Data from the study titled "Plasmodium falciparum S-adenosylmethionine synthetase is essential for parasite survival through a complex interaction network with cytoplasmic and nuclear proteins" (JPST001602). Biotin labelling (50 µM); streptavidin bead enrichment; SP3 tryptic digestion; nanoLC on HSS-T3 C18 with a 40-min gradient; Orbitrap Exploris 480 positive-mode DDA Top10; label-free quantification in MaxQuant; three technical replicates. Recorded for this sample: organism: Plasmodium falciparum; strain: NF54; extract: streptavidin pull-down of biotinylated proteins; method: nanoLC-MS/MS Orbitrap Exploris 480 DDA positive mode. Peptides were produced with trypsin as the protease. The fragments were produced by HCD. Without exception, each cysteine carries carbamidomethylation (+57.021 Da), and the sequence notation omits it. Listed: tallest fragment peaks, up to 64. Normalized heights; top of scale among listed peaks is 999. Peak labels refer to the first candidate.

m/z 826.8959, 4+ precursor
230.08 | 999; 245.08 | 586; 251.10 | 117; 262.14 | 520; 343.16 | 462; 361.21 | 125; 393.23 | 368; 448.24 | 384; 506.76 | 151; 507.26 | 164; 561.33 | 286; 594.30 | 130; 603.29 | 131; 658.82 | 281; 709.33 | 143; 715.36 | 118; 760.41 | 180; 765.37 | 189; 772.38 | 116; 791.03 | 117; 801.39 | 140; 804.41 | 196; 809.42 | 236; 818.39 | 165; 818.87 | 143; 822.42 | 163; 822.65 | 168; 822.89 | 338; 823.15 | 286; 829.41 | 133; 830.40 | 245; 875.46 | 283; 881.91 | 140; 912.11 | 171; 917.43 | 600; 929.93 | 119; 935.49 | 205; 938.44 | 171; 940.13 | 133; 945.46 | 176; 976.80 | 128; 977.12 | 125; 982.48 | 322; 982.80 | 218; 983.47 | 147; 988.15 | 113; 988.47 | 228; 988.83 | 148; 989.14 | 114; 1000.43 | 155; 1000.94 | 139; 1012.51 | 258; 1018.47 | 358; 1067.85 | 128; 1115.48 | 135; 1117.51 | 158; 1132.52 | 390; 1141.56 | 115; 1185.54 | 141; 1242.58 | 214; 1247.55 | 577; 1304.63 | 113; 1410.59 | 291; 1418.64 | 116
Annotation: 230.08 [b2], 262.14 [y2], 343.16 [b3], 361.21 [y3], 448.24 [y4], 506.76 [y9²⁺], 507.26 [y9²⁺+i], 561.33 [y5], 594.30 [b10²⁺], 658.82 [b11²⁺], 709.33 [b6], 715.36 [b12²⁺], 772.38 [b13²⁺], 804.41 [y7], 822.42 [b7], 822.65 [parent-NH3⁴⁺], 829.41 [b14²⁺], 875.46 [y8], 929.93 [y16-NH3²⁺], 935.49 [b8], 938.44 [y16²⁺], 945.46 [y24³⁺], 988.15 [y25³⁺], 1012.51 [y9], 1141.56 [y10], 1185.54 [y20²⁺], 1242.58 [b21-NH3²⁺], 1304.63 [y11], 1418.64 [y12]
Possible identities:
* NDIQTHIIHDELNNTQNYEHAQDISVDK - very high
Modifications: none | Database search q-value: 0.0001 | Measured neutral mass: 3303.554 Da
Probably mixed in: DEYDNTSYEDYIK, charge 2, m/z 827.85; its peaks: 245.08 [b2], 830.40 [y6], 917.43 [y7], 1132.52 [y9], 1247.55 [y10]